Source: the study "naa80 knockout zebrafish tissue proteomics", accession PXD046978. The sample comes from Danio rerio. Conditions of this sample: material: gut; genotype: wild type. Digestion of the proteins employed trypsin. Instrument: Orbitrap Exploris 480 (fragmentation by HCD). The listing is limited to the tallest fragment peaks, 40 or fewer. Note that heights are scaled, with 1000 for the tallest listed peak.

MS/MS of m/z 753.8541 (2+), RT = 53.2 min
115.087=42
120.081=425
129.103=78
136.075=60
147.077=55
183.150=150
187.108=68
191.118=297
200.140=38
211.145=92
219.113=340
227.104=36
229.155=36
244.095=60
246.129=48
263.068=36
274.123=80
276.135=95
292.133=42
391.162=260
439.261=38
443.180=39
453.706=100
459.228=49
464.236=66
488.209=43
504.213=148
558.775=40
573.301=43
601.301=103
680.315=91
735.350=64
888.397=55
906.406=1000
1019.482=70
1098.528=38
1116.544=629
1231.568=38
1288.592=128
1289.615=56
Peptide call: FAGDPLPESESTEK (confident, 99%)
Modified residues: none; Formula: C65H99N15O26; Theoretical neutral mass: 1505.6886 Da; Bonds covered: 7 of 13; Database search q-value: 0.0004; Protein's organism: Danio rerio; Precursor neutral mass: 1505.694 Da
Labelled peaks: 120.081 (immonium F), 129.103 (y1-18), 183.150 (int(PL-28)), 191.118 (a2), 211.145 (int(PL)), 219.113 (b2), 227.104 (int(PE)), 244.095 (int(AGD)), 276.135 (b3), 391.162 (b4), 443.180 (int(PESE)), 453.706 (y8(2+)), 464.236 (y4), 488.209 (b5), 558.775 (y10(2+)), 573.301 (a6), 601.301 (b6), 680.315 (y6), 888.397 (y8-18), 906.406 (y8), 1019.482 (y9), 1098.528 (y10-18), 1116.544 (y10), 1288.592 (y12)